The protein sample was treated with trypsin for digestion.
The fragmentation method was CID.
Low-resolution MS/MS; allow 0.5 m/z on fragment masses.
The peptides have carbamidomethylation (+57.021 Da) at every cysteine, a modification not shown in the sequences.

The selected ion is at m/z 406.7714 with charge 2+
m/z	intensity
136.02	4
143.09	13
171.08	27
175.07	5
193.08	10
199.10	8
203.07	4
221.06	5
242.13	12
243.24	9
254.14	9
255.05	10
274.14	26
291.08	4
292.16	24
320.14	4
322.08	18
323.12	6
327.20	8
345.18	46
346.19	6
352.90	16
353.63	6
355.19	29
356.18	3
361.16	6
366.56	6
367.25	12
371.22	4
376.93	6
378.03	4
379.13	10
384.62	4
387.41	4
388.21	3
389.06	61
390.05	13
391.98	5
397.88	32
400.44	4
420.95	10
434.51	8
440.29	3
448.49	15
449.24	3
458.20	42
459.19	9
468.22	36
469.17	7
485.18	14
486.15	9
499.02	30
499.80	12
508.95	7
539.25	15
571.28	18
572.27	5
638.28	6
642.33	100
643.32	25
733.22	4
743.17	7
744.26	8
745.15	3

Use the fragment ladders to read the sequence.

For the precursor at m/z 406.7714 in charge state 2+, the neutral mass is 811.528 Da.

y-ion series, C-terminus onward, starting at 19.018 (water plus a proton):
y1 175.07: +156.05 = R
y2 274.14: +99.07 = V
y3 345.18: +71.04 = A
y4 458.20: +113.02 = L/I
y5 571.28: +113.08 = L/I
y6 642.33: +71.05 = A
Gap from the last y ion to MH+: 170.21 = a gap, perhaps A + V, or G + L/I

Start at 1.007 (a proton) and follow the b series from the N-terminus:
b2 171.08: +170.07 = a gap, perhaps A + V, or G + L/I
b3 242.13: +71.05 = A
b4 355.19: +113.06 = L/I
b5 468.22: +113.03 = L/I
b6 539.25: +71.03 = A
b7 638.28: +99.03 = V
(MH+ - H2O) less the final b ion: 156.24 = R

Together the steps give {170.07}ALLAVR, with each open stretch written as its mass. L = Leu or Ile.

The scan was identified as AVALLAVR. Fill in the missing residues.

AV accounts for the 170.07 gap (calc. 170.106).
Its calculated mass is 811.528 Da, and the precursor gives 811.528.

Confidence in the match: 99%
Ion assignments:
mz,ion
143.09,a2+
171.08,b2+
175.07,y1+
242.13,b3+
274.14,y2+
345.18,y3+
355.19,b4+
356.18,b4+ iso1
371.22,y7++
397.88,precursor-H2O++
458.20,y4+
459.19,y4+ iso1
468.22,b5+
469.17,b5+ iso1
539.25,b6+
571.28,y5+
572.27,y5+ iso1
638.28,b7+
642.33,y6+
643.32,y6+ iso1